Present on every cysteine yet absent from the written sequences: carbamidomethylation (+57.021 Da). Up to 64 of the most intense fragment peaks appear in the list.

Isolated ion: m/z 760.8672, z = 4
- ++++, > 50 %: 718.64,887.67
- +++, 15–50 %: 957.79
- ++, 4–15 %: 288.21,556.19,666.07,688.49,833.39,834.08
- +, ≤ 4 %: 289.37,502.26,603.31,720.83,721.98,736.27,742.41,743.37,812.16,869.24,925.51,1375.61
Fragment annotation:
736.27 → y14^2
833.39 → y16^2 +PP
556.19 → y16^3
666.07 → y19^3 +EEA
887.67 → y25^3
957.79 → y27^3 +PL
1375.61 → b13
688.49 → b13^2
Potential peptides:
1. VAPLPEDRPAEEAPPEGPADEGLRGEGER - strong
Calculated mass: 3039.4534 Da
Mass error: -4.5 ppm
Explained intensity: 47%
Backbone bonds with an ion: 5 of 28
Observed mass: 3039.440 Da
Residues the ladder does not order: V1-A2, P3-L4, P5-A10, E11-A13, E16-R29

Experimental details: Taxonomy: Oryza sativa. Protease for the digest: trypsin. The instrument was LTQ Orbitrap. Fragment masses are of low resolution, good to about 0.5 m/z.